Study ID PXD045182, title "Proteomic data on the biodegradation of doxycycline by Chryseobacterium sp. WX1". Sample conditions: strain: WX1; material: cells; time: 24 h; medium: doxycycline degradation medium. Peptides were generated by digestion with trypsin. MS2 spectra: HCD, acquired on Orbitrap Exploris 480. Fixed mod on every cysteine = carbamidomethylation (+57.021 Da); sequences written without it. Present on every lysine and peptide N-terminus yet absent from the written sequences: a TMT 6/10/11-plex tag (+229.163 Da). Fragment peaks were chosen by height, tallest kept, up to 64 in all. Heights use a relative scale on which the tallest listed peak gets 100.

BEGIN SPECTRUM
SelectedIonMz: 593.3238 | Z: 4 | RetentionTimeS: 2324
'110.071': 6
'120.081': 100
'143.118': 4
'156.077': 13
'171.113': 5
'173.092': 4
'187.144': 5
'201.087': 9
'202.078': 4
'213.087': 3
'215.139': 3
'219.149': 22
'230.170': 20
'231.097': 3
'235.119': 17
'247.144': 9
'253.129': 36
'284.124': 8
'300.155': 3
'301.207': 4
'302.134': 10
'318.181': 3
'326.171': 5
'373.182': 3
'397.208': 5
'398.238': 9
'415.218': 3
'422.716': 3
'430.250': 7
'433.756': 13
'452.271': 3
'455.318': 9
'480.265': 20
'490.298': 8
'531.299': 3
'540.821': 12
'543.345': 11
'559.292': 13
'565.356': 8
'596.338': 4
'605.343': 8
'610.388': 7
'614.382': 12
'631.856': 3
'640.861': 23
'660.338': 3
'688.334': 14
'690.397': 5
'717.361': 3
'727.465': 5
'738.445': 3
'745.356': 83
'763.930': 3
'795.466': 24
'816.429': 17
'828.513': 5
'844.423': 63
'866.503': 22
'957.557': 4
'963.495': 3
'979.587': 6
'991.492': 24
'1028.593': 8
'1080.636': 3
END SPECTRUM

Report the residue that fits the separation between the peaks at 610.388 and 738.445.
The difference is 128.057, which corresponds to glutamine (Q), residue mass 128.059.

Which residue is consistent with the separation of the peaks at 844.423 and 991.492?
A gap of 147.069 fits phenylalanine (F), residue mass 147.068.

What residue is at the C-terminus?
Histidine (H)

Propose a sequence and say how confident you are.
AEEEGVFVAETLAGQKPH
Est. probability: 0.99

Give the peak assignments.
156.077 is y1 +H; 253.129 is y2 +P; 610.388 is y3 +K; 738.445 is y4 +Q; 795.466 is y5 +G; 398.238 is y5++; 866.503 is y6 +A; 433.756 is y6++; 979.587 is y7 +L; 490.298 is y7++; 1080.636 is y8 +T; 540.821 is y8++; 605.343 is y9++ +E; 640.861 is y10++ +A; 690.397 is y11++ +V; 763.930 is y12++ +F; 301.207 is b1 +A; 430.250 is b2 +E; 559.292 is b3 +E; 688.334 is b4 +E; 745.356 is b5 +G; 844.423 is b6 +V; 991.492 is b7 +F; 235.119 is y2-H2O; 596.338 is y9-H2O++; 631.856 is y10-H2O++; 531.299 is a3; 660.338 is a4; 717.361 is a5; 816.429 is a6; 963.495 is a7; 143.118 is int VA-CO; 171.113 is int VA; 173.092 is int AE-CO; 187.144 is int TL-CO; 201.087 is int AE; 213.087 is int ET-H2O; 215.139 is int TL; 219.149 is int VF-CO; 231.097 is int ET; 247.144 is int VF; 284.124 is int AET-H2O; 300.155 is int VAE; 302.134 is int AET; 318.181 is int FVA; 415.218 is int AETL; 455.318 is int KP; 543.345 is int GQK; 614.382 is int AGQK; 110.071 is immonium H; 120.081 is immonium F; 230.170 is cleaved tag

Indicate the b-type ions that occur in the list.
b1, b2, b3, b4, b5, b6 and b7.

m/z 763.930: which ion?
The peak at m/z 763.930 is assigned to y12++, which represents the last 12 residues (FVAETLAGQKPH), charge 2+.